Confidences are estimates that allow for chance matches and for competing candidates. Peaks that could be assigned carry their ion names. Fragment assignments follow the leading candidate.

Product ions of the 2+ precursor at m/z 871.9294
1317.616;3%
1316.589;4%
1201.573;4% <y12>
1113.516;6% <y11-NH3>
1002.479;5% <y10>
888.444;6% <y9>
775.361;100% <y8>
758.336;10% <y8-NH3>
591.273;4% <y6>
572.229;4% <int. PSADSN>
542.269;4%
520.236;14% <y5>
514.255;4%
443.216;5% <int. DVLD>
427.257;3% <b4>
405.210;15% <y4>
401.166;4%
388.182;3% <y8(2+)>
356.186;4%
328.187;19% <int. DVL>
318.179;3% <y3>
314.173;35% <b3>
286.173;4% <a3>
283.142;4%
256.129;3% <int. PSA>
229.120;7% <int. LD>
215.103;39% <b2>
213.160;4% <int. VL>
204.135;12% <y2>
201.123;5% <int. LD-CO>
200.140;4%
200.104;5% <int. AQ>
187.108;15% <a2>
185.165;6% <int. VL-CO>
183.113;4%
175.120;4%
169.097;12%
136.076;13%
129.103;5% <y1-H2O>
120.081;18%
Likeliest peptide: VDVLDAQNLPSADSNGK (99%)
Modifications: none
Formula: C72H119N21O29
Calculated mass: 1741.8483 Da
Error: -2.3 ppm
Explained intensity: 81%
Cleavages seen: 12 of 16
Organism: Sordaria macrospora

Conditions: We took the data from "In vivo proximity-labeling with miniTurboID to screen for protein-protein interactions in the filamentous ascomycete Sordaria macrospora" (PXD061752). The sample was obtained from Sordaria macrospora. Sample conditions: material: mycelium, biotin affinity-enriched proteins; medium: Biomalt maize medium. Cleavage enzyme: trypsin. Note that the instrument was Q Exactive HF. Peaks come from MaxQuant's processed lists, in which most multiply charged fragments are given as 1+.